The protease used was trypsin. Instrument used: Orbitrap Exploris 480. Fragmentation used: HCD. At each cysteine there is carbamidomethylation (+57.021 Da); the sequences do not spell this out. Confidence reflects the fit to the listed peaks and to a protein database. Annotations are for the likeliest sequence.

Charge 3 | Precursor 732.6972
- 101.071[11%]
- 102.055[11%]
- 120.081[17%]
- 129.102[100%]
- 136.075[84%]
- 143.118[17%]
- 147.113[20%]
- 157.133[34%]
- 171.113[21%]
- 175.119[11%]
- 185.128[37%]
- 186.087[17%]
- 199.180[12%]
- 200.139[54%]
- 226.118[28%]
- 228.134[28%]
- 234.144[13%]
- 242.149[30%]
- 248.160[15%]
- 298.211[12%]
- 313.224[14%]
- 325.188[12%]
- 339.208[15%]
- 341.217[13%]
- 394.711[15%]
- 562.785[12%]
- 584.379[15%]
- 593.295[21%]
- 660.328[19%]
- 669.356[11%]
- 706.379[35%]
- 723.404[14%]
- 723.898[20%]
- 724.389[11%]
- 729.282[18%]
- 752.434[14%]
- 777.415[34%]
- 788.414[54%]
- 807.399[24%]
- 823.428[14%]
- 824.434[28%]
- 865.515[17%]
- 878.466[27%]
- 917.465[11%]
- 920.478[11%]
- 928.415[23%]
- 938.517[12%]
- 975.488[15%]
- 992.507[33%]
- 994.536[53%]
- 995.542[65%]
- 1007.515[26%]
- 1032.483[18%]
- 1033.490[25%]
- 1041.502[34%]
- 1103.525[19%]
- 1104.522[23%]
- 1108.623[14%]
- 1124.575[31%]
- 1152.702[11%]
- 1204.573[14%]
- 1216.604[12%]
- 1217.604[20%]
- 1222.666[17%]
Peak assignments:
102.055,imm. E
129.102,y_1-H2O
136.075,imm. Y
147.113,y_1
200.139,b_2
226.118,PGA internal
228.134,GAV internal
248.160,y_2
325.188,PGAV internal
593.295,y_5
706.379,y_6
777.415,y_7
878.466,y_8
928.415,b_9
975.488,y_9-NH3
992.507,y_9
1041.502,b_10
1204.573,b_11
Best candidate: AKPGAVCEDLYNTAIDMVTK, 0.99
Chemical formula: C94H154N24O32S2
Calculated mass: 2195.0602 Da
Bonds covered: 10 of 19
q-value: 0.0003
Precursor neutral mass: 2195.070 Da